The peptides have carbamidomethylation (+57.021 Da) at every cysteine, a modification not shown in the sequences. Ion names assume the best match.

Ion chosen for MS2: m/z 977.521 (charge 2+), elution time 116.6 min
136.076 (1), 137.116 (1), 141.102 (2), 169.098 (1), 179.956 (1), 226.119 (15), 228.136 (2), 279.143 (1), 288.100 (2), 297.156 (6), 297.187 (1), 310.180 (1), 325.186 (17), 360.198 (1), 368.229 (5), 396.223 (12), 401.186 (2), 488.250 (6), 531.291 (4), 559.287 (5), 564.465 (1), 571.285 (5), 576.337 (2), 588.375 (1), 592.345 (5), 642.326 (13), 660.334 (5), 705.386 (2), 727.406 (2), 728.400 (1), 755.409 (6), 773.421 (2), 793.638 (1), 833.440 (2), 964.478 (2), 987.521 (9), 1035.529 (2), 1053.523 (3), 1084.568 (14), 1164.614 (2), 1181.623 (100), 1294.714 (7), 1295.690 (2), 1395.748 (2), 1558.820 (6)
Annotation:
531.291: y4+
642.326: y5-H2O+
660.334: y5+
755.409: y6-H2O+
773.421: y6+
1035.529: b9-H2O+
1053.523: b9+
1164.614: b10-NH3+
1181.623: b10+
1294.714: b11+
Rank 1: IAEIH[Oxidation]ESRTKLEQDLR
Probability: 0.35
Also possible: anything else, 0.65
Measured neutral mass: 1953.027 Da

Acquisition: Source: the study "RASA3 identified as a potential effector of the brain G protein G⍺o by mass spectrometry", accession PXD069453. Sample origin: Mus musculus. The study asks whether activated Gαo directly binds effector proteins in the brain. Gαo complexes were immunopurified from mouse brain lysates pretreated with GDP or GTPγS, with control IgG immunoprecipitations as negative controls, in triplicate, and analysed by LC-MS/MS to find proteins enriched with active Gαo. Whole brain lysate pretreated with GDP or GTPγS; anti-Gαo or control IgG crosslinked-bead IP; short SDS-PAGE gel plug, in-gel trypsin digestion; nanoACQUITY UPLC C18, Q Exactive Plus DDA HCD. The sample: material: whole brain lysate immunoprecipitate; treatment: anti-Gαo IP, GTPγS; dose: 100 µM nucleotide; extract: gel plug in-gel tryptic digest. Digestion: trypsin. Instrument and fragmentation method: Q Exactive Plus, HCD.